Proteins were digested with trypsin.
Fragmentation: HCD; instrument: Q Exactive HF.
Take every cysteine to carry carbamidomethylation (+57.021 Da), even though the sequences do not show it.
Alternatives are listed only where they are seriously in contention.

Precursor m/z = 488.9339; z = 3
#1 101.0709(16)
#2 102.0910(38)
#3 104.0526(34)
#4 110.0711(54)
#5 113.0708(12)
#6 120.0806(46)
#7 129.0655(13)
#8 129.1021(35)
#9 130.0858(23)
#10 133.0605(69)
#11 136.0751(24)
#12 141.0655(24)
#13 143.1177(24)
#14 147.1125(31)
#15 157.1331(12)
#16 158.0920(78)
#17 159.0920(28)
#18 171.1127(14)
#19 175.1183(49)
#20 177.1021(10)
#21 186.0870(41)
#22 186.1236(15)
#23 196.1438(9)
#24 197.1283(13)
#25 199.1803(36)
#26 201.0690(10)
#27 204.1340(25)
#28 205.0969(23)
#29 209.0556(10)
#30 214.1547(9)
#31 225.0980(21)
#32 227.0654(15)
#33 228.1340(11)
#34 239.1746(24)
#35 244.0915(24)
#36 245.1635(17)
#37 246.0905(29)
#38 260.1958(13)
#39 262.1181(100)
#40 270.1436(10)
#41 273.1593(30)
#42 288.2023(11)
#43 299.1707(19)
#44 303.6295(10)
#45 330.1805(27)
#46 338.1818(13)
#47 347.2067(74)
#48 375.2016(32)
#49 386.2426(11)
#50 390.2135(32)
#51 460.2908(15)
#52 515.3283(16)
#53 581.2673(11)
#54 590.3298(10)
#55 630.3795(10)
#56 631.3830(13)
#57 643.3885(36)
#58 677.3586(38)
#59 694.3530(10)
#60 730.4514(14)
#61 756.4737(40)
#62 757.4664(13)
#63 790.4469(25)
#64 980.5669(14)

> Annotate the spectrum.
- y1-NH3, 158.0920
- H immonium, 110.0711
- y1, 175.1183
- y6, 756.4737
- y5, 643.3885
- b2, 244.0915
- y4, 515.3283
- Q immonium, 101.0709
- b2-NH3, 227.0654
- y8, 980.5669
- internal-LSH, 338.1818
- y2, 288.2023

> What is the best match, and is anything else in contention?
DQQLSHLQNLIR 99%

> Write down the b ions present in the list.
b2.

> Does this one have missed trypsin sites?
Missed cleavages: none.

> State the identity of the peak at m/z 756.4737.
Peak at m/z 756.4737, assigned y6: the last 6 residues (LQNLIR), charge 1+.